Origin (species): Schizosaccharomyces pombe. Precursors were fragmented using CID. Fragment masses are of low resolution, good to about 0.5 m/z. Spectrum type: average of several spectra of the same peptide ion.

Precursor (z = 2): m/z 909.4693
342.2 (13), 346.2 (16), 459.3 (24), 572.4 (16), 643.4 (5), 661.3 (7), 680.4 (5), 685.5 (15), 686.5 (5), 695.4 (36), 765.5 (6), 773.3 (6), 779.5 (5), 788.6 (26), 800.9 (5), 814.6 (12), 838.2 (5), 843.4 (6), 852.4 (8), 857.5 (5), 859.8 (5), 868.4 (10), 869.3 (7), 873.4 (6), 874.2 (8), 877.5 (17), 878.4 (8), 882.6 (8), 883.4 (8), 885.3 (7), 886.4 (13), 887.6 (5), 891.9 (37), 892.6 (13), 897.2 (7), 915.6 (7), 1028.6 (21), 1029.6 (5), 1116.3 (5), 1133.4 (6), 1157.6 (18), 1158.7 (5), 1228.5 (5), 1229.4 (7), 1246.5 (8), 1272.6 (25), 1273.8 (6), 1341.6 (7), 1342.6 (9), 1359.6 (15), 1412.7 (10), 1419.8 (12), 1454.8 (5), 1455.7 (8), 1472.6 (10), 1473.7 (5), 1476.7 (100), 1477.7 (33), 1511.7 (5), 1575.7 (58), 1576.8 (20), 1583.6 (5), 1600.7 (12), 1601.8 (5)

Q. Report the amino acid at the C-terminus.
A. K (lysine).

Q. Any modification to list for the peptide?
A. Yes. What should be reported: oxidation on M5.

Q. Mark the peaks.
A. y4 = 346.2; y5 = 459.3; y6 = 572.4; y7 = 685.5; y8 = 814.6; y9 = 915.6; y10 = 1028.6; y11 = 1157.6; y12 = 1272.6; y13 = 1419.8; y14 = 1476.7; y15 = 1575.7; y15++ = 788.6; y16++ = 852.4; b3 = 342.2; b6 = 661.3; b10 = 1133.4; b11 = 1246.5; b12 = 1359.6; b13 = 1472.6; b15 = 1600.7; b6-H2O = 643.4; b7-NH3 = 773.3; b8-H2O = 885.3; b8-NH3 = 886.4; b10-NH3 = 1116.3; b11-H2O = 1228.5; b11-NH3 = 1229.4; b12-H2O = 1341.6; b12-NH3 = 1342.6; b13-H2O = 1454.8; b13-NH3 = 1455.7; b14-H2O = 1511.7; b15-NH3 = 1583.6; y7 iso1 = 686.5; b8-NH3 iso1 = 887.6; y10 iso1 = 1029.6; y11 iso1 = 1158.7; b13 iso1 = 1473.7; y14 iso1 = 1477.7; y15 iso1 = 1576.8; b15 iso1 = 1601.8

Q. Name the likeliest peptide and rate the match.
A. NQVGM(+15.99)DEITELILGAAK (0.99)

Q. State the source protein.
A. Uncharacterized urease accessory protein ureG-like (SPCPB16A4.05c, Q96WV0), residues 264 to 280.

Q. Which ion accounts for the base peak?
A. Assignment for m/z 1476.7: y14, i.e. the last 14 residues (GMDEITELILGAAK), charge 1+.